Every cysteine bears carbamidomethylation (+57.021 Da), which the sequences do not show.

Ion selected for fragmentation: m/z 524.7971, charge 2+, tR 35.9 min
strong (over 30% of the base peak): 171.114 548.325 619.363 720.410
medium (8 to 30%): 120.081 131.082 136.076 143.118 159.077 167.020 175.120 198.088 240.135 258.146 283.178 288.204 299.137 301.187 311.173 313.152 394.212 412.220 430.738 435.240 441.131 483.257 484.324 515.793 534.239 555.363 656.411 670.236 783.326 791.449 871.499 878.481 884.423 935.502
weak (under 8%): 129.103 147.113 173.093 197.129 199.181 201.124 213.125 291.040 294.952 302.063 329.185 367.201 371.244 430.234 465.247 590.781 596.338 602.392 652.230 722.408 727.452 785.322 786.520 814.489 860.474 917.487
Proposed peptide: LGSATALM[Oxidation]IR - 0.99
PTMs: oxidation on M8
Elemental formula: C44H81N13O14S
Monoisotopic mass: 1047.5747 Da
Intensity explained: 74%
Protein: Small ribosomal subunit protein uS2m (MRPS2, Q9Y399)
Precursor neutral mass: 1047.580 Da
Annotation:
131.08,int SA-CO
143.12,a2
159.08,int SA
171.11,b2
173.09,int AT
175.12,y1
240.14,b3-H2O
258.15,b3
288.20,y2
301.19,a4
311.17,b4-H2O
329.19,b4
371.24,y3-CH4SO
412.22,b5-H2O
430.23,b5
430.74,y8-H2O²⁺
435.24,y3
483.26,b6-H2O
484.32,y4-CH4SO
515.79,p-H2O²⁺
548.33,y4
555.36,y5-CH4SO
596.34,b7-H2O
619.36,y5
656.41,y6-CH4SO
720.41,y6
727.45,y7-CH4SO
791.45,y7
860.47,y8-H2O
871.50,y9-CH4SO
878.48,y8
917.49,y9-H2O
935.50,y9

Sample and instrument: The specimen is from Homo sapiens. Method used for fragmentation: HCD.